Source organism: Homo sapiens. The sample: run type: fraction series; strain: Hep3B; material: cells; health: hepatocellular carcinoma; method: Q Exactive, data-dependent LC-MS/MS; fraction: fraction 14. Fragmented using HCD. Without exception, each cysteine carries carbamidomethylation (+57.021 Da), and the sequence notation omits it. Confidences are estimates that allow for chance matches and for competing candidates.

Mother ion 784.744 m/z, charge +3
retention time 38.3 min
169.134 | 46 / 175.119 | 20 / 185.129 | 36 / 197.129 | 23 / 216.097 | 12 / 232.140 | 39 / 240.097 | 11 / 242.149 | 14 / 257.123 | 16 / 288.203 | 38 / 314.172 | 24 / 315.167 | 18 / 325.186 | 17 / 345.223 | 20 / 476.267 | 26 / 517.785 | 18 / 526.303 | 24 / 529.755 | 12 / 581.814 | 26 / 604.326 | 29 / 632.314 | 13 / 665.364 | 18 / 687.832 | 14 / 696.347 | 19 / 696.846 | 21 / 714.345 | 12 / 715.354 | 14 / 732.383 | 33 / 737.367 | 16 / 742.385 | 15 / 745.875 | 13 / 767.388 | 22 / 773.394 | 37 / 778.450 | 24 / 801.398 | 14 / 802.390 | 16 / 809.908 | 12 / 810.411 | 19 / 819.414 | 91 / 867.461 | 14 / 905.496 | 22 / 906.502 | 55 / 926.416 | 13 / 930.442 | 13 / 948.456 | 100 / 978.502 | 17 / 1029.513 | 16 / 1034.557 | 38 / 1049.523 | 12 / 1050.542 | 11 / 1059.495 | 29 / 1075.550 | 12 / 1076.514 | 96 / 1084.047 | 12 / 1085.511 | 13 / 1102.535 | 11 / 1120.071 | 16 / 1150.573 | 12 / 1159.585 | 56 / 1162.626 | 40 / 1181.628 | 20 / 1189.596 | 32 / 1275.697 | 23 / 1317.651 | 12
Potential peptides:
1. IAEITHLQQQLQESQQMLGR at M+1, probability 0.90
Modified residues: none
Calculated mass: 2350.2063 Da
Share of listed intensity explained: 63%
Cleavages seen: 16 of 19
Protein match: Intersectin-1 (ITSN1, Q15811)
Observed mass: 2351.210 Da (M+1 peak)
Matched peaks:
169.134 | 46 "?" / 175.119 | 20 "y1" / 185.129 | 36 "b2" / 197.129 | 23 "?" / 216.097 | 12 "internal-SQ" / 232.140 | 39 "y2" / 240.097 | 11 "?" / 242.149 | 14 "internal-LQ" / 257.123 | 16 "internal-QQ" / 288.203 | 38 "?" / 314.172 | 24 "b3" / 315.167 | 18 "?" / 325.186 | 17 "?" / 345.223 | 20 "y3" / 476.267 | 26 "y4" / 517.785 | 18 "b9^2" / 526.303 | 24 "?" / 529.755 | 12 "y9-H2O^2" / 581.814 | 26 "b10^2" / 604.326 | 29 "y5" / 632.314 | 13 "?" / 665.364 | 18 "b6" / 687.832 | 14 "?" / 696.347 | 19 "?" / 696.846 | 21 "?" / 714.345 | 12 "y12-H2O^2" / 715.354 | 14 "y6-NH3" / 732.383 | 33 "y6" / 737.367 | 16 "?" / 742.385 | 15 "?" / 745.875 | 13 "?" / 767.388 | 22 "?" / 773.394 | 37 "?" / 778.450 | 24 "b7" / 801.398 | 14 "y7-H2O" / 802.390 | 16 "y7-NH3" / 809.908 | 12 "?" / 810.411 | 19 "b14^2" / 819.414 | 91 "y7" / 867.461 | 14 "?" / 905.496 | 22 "?" / 906.502 | 55 "b8" / 926.416 | 13 "?" / 930.442 | 13 "y8-H2O" / 948.456 | 100 "y8" / 978.502 | 17 "?" / 1029.513 | 16 "?" / 1034.557 | 38 "b9" / 1049.523 | 12 "?" / 1050.542 | 11 "?" / 1059.495 | 29 "y9-NH3" / 1075.550 | 12 "y18-NH3^2" / 1076.514 | 96 "y9" / 1084.047 | 12 "y18^2" / 1085.511 | 13 "?" / 1102.535 | 11 "?" / 1120.071 | 16 "?" / 1150.573 | 12 "?" / 1159.585 | 56 "?" / 1162.626 | 40 "b10" / 1181.628 | 20 "?" / 1189.596 | 32 "y10" / 1275.697 | 23 "b11" / 1317.651 | 12 "y11"